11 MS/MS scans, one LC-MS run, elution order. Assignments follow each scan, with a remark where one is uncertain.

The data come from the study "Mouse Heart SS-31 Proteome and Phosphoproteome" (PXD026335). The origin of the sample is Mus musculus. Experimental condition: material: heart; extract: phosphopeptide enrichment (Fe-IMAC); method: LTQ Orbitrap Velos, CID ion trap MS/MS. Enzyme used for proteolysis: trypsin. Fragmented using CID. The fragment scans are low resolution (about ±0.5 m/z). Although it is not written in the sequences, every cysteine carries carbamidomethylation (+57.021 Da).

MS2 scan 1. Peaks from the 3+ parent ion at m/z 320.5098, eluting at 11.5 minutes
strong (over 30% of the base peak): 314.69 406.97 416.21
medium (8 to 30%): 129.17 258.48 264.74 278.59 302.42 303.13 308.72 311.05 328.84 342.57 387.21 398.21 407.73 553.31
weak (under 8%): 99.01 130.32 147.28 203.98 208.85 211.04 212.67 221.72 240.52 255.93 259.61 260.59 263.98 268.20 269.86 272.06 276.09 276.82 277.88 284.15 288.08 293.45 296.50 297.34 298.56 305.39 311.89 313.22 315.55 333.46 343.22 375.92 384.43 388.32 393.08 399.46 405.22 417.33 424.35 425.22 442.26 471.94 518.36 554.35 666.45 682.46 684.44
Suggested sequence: [+27.9949]-RKELEEK
Estimated confidence: very likely
Calculated monoisotopic mass: 958.5084 Da
Intensity explained: 34%
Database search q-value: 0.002
Assigned peaks: 314.69 (p-H2O+++) | 406.97 (b6++) | 342.57 (b5++) | 398.21 (b6-H2O++) | 278.59 (b4++) | 129.17 (y1-H2O) | 387.21 (y3-H2O) | 313.22 (b2) | 518.36 (y4) | 276.09 (y2) | 405.22 (y3) | 442.26 (b3) | 684.44 (b5)

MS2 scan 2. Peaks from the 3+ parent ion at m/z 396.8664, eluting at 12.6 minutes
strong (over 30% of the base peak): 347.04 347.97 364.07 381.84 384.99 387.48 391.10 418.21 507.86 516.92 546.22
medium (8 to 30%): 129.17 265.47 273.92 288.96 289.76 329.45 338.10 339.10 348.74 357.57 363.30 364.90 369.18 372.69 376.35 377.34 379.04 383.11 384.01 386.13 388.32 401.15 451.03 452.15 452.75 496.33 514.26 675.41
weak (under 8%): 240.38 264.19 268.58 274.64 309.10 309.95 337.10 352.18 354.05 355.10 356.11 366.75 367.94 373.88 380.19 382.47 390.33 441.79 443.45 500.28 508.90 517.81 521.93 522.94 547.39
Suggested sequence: [+27.9949]-KEDIEKENR
Estimated confidence: likely
Assigned peaks: 391.10 (p-H2O+++) | 516.92 (y8++) | 418.21 (y3) | 546.22 (y4) | 507.86 (b8++) | 452.15 (y7++) | 273.92 (y4++) | 338.10 (y5++) | 288.96 (y2) | 384.01 (b3-NH3) | 514.26 (b4) | 451.03 (b7++) | 675.41 (y5) | 383.11 (b3-H2O) | 401.15 (b3) | 547.39 (y4 iso1)

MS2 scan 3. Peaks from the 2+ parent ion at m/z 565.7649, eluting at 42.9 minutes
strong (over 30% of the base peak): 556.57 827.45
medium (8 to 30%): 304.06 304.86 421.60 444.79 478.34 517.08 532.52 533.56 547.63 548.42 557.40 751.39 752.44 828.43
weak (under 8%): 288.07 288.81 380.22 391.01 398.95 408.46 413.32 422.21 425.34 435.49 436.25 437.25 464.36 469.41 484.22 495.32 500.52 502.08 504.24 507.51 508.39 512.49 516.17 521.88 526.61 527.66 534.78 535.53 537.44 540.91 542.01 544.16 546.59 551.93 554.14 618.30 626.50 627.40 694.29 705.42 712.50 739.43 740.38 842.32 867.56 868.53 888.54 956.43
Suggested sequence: [+27.9949]-ITHGQFDER
Estimated confidence: very likely
Calculated monoisotopic mass: 1129.5152 Da
Intensity explained: 47%
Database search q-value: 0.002
Assigned peaks: 556.57 (p-H2O++) | 827.45 (b7) | 304.06 (y2) | 751.39 (y6) | 444.79 (y7++) | 828.43 (b7 iso1) | 548.42 (b5-NH3 or y4-H2O) | 752.44 (y6 iso1) | 712.50 (b6) | 380.22 (b3) | 888.54 (y7) | 956.43 (b8)

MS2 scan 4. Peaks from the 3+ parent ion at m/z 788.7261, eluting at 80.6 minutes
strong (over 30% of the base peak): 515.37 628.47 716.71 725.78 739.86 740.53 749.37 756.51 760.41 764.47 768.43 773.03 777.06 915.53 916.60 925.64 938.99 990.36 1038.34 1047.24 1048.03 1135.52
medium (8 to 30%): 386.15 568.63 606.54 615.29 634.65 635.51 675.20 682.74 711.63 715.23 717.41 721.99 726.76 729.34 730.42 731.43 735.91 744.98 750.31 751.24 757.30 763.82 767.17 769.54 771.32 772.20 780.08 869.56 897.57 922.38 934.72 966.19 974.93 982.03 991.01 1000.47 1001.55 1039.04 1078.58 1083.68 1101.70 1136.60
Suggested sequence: GPTLKPAFGMTQGYEGTLENPR
Estimated confidence: near certain
Calculated monoisotopic mass: 2363.1580 Da
Intensity explained: 39%
Assigned peaks: 1047.24 (b20++) | 777.06 (y14++) | 915.53 (y8) | 1135.52 (y10) | 990.36 (b19++) | 925.64 (b18++) | 628.47 (y5) | 515.37 (y4) | 725.78 (b14++) | 1136.60 (y10 iso1) | 386.15 (y3) | 934.72 (y17++) | 606.54 (b12-H2O++) | 615.29 (b12++) | 682.74 (y12++) | 729.34 (y6) | 1000.47 (b10) | 1078.58 (y9) | 869.56 (b9) | 568.63 (y10++) | 1101.70 (b11) | 897.57 (y8-H2O) | 1001.55 (b10 iso1)

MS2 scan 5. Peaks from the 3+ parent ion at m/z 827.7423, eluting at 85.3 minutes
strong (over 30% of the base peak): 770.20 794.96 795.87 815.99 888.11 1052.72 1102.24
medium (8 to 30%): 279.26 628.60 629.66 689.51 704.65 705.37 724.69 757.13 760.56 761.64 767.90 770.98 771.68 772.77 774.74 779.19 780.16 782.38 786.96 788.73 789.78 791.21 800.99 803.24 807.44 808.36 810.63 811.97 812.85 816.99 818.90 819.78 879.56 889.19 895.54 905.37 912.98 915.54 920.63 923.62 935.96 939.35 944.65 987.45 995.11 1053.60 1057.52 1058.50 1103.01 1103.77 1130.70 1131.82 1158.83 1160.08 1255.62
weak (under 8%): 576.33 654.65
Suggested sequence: [+27.9949]-HLVDTISEEGDTVHLTSSISNAK
Estimated confidence: likely
Assigned peaks: 1052.72 (y20++ or b9) | 1102.24 (y21++) | 888.11 (y17++) | 995.11 (y19++) | 807.44 (y8) | 1158.83 (y22++) | 920.63 (y9) | 944.65 (y18++) | 689.51 (b6-H2O or y7-NH3) | 279.26 (b2) | 1057.52 (y10) | 629.66 (y12++) | 923.62 (b8) | 576.33 (b5-H2O) | 654.65 (b12-H2O++)

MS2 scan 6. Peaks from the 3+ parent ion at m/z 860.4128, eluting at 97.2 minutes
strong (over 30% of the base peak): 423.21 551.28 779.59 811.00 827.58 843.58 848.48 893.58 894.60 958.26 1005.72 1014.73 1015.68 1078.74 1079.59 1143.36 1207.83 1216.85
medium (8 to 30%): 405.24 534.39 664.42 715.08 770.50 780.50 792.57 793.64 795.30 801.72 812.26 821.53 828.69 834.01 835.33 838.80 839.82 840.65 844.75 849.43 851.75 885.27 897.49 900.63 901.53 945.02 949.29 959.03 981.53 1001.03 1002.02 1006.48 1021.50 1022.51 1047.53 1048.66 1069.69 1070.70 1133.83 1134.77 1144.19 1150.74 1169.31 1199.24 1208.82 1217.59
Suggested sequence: RIEGGSSNVFSM[+15.9949]FEQTQIQEFK via the M+1 peak
Estimated confidence: likely
Assigned peaks: 1014.73 (b18++) | 1143.36 (b20++) | 1078.74 (b19++) | 1216.85 (b21++) | 893.58 (y7) | 779.59 (b14++) | 958.26 (b17++) | 551.28 (y4) | 843.58 (b15++) | 1005.72 (b18-H2O++) | 423.21 (y3) | 664.42 (y5) | 1021.50 (y8) | 792.57 (y6) | 1022.51 (y8 iso1) | 1047.53 (b10) | 1150.74 (y9) | 715.08 (b13++) | 1069.69 (b19-H2O++) | 793.64 (y6 iso1) | 770.50 (b14-H2O++) | 1048.66 (b10 iso1) | 405.24 (y3-H2O)

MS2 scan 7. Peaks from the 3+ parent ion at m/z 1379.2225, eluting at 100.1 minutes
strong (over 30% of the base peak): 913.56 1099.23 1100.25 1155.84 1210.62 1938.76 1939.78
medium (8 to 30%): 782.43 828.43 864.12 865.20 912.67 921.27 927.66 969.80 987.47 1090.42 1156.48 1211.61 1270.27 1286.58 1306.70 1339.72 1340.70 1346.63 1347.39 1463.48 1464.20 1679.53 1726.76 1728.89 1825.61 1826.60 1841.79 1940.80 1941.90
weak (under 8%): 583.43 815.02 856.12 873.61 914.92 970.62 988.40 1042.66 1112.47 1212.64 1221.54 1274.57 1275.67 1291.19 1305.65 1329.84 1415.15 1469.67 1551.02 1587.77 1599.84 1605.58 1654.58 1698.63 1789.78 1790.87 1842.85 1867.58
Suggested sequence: Y[+79.9663]THGRASEEYECYVIPEEEDEEEPADVFCITCK via the M+1 peak
Estimated confidence: toss-up
Close rivals: YTHGRASEEY[+79.9663]ECYVIPEEEDEEEPADVFCITCK via the M+1 peak (long shot); YTHGRAS[+79.9663]EEYECYVIPEEEDEEEPADVFCITCK via the M+1 peak (long shot); YT[+79.9663]HGRASEEYECYVIPEEEDEEEPADVFCITCK via the M+1 peak (long shot)
The site of the modification is ambiguous.
Assigned peaks (first sequence): 1099.23 (y18++) | 1938.76 (b15) | 1939.78 (b15 iso1) | 1210.62 (y10) | 1155.84 (y19++) | 913.56 (b14++) | 1211.61 (y10 iso1) | 1339.72 (y11) | 1825.61 (b14) | 1826.60 (b14 iso1) | 921.27 (y15++) | 1340.70 (y11 iso1) | 1090.42 (y18-NH3++ or y18-H2O++) | 864.12 (b13++) | 969.80 (b15++ or b23-H2O+++) | 1286.58 (y21++) | 1463.48 (b23++) | 782.43 (b12++) | 1841.79 (y15) | 1726.76 (b13) | 828.43 (y6) | 927.66 (y7) | 1789.78 (y29-H2O++) | 1842.85 (y15 iso1) | 1042.66 (y8) | 1274.57 (b10) | 1698.63 (a13)

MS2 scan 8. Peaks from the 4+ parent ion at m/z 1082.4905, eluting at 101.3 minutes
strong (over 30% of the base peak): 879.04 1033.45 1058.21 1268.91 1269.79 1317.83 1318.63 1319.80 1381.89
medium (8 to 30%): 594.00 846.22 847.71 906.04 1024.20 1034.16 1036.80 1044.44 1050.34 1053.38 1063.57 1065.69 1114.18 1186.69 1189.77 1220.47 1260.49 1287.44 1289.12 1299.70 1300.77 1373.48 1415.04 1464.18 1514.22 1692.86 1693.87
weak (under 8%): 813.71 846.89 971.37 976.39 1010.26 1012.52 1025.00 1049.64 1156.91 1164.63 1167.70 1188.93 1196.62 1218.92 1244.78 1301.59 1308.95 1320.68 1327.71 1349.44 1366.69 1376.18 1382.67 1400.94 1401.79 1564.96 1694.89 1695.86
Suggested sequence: AIYDIERPDLITYEPFYTSGYEDKQERQ[+0.9840]S[+79.9663]LGES[+79.9663]PR
Estimated confidence: long shot
Close rivals: AIYDIERPDLITYEPFYTSGYEDKQ[+0.9840]ERQS[+79.9663]LGES[+79.9663]PR (long shot); AIYDIERPDLITYEPFYTSGYEDKQERQS[+79.9663]LGES[+79.9663]PR via the M+1 peak (long shot); AIYDIERPDLITYEPFYTS[+79.9663]GYEDKQERQSLGES[+79.9663]PR via the M+1 peak (long shot)
Assigned peaks (first sequence): 1058.21 (p-H3PO4++++) | 1317.83 (y21++) | 879.04 (y21+++) | 1381.89 (y33+++) | 1050.34 (b17++) | 1692.86 (b14) | 1299.70 (b11) | 1693.87 (b14 iso1) | 1220.47 (y20-H3PO4++) | 594.00 (b10++) | 1034.16 (y8) | 1065.69 (y18-H3PO4++) | 1186.69 (b10) | 1300.77 (b11 iso1) | 1289.12 (y31+++) | 1464.18 (y23++) | 1415.04 (y23-H3PO4++) | 1260.49 (y20-H2O++) | 971.37 (y16-H3PO4++) | 1401.79 (b12 iso1) | 1400.94 (b12) | 1010.26 (y24+++)

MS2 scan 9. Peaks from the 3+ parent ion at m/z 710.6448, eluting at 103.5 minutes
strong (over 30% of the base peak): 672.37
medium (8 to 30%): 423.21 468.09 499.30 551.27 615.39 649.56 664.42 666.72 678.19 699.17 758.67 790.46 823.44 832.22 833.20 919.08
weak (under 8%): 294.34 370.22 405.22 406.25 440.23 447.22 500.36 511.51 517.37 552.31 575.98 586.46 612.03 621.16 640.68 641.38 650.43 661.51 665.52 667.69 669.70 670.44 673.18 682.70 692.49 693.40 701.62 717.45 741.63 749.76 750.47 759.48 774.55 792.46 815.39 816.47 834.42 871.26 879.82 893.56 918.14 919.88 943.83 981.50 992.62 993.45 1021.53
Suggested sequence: SS[+79.9663]NVFSMFEQTQIQEFK
Estimated confidence: likely
Close rivals: S[+79.9663]SNVFSMFEQTQIQEFK (long shot)
The site of the modification is ambiguous.
Assigned peaks (first sequence): 758.67 (y12++) | 832.22 (y13++) | 649.56 (y10++) | 664.42 (y5) | 678.19 (p-H3PO4+++) | 790.46 (b13++) | 551.27 (y4) | 423.21 (y3) | 468.09 (b4) | 919.08 (b15++) | 615.39 (b5) | 792.46 (y6) | 575.98 (y9++) | 405.22 (y3-H2O) | 893.56 (y7) | 665.52 (y5 iso1) | 552.31 (y4 iso1) | 517.37 (b5-H3PO4) | 1021.53 (y8) | 370.22 (b4-H3PO4)

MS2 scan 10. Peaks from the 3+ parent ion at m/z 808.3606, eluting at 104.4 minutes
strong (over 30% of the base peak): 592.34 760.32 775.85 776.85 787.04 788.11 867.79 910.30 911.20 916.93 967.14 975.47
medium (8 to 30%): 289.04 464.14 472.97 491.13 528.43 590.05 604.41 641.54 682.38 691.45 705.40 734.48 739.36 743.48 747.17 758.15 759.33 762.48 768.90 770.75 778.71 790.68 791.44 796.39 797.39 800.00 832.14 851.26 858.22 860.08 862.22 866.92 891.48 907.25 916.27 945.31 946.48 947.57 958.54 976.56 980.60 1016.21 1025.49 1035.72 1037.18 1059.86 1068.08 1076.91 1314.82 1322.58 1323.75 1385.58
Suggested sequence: [+27.9949]-MESDLTQLQTEVEEAVQECR
Estimated confidence: very likely
Calculated monoisotopic mass: 2422.0628 Da
Intensity explained: 35%
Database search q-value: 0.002
Assigned peaks: 910.30 (y15++) | 592.34 (y4) | 967.14 (y16++) | 787.04 (y13-H2O++) | 860.08 (y14++) | 980.60 (b17++) | 1068.08 (y18++) | 866.92 (b15++) | 691.45 (y5) | 762.48 (y6) | 739.36 (y12++) | 946.48 (b8) | 491.13 (b4) | 705.40 (b6) | 1385.58 (b12-H2O) | 604.41 (b5) | 891.48 (y7) | 916.27 (b16++) | 289.04 (b2) | 464.14 (y3)

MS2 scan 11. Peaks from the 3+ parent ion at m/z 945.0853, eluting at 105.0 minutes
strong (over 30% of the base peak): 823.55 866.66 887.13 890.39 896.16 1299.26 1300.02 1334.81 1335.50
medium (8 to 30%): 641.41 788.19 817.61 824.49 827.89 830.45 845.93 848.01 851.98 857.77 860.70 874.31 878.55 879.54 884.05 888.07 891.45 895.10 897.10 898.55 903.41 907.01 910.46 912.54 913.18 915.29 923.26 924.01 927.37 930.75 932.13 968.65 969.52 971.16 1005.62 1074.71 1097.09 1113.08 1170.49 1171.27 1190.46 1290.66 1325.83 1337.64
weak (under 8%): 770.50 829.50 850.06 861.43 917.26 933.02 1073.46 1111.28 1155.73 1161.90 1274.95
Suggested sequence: IEGGS[+79.9663]SNVFSMFEQTQIQEFKEAF
Estimated confidence: toss-up
Close rivals: IEGGSS[+79.9663]NVFSMFEQTQIQEFKEAF (toss-up)
The site of the modification is ambiguous.
Assigned peaks (first sequence): 1299.26 (b22++) | 1334.81 (b23++) | 1097.09 (b19++) | 932.13 (y15++) | 968.65 (b17++) | 848.01 (b15++) | 898.55 (y7) | 1005.62 (y16++) | 1170.49 (b20++) | 641.41 (y5) | 1155.73 (y19++) | 770.50 (y6)